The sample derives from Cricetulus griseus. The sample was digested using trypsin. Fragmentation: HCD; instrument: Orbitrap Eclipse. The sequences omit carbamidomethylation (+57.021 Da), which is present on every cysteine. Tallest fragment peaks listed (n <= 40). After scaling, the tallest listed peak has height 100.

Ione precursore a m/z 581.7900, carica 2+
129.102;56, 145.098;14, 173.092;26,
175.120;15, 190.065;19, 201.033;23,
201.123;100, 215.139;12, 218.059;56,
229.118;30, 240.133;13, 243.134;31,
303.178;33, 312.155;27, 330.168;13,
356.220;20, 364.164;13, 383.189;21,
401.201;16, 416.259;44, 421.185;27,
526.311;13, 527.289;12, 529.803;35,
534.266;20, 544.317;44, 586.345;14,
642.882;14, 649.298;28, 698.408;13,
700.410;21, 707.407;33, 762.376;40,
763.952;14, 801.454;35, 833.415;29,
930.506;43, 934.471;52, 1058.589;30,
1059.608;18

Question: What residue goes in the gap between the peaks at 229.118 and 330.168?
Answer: They sit 101.050 apart, and that matches threonine (T) (residue mass 101.048).

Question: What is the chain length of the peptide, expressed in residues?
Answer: Residues: 11.

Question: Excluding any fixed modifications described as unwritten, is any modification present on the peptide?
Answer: None.

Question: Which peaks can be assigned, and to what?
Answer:
129.102	y1-H2O
201.123	a2
229.118	b2
312.155	b3-H2O
330.168	b3
364.164	y3
383.189	b4-H2O
401.201	b4
421.185	y4
534.266	y5
649.298	y6
762.376	y7
833.415	y8
934.471	y9

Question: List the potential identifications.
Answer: DITALDLGCGK
How sure: 99%
Could also be: none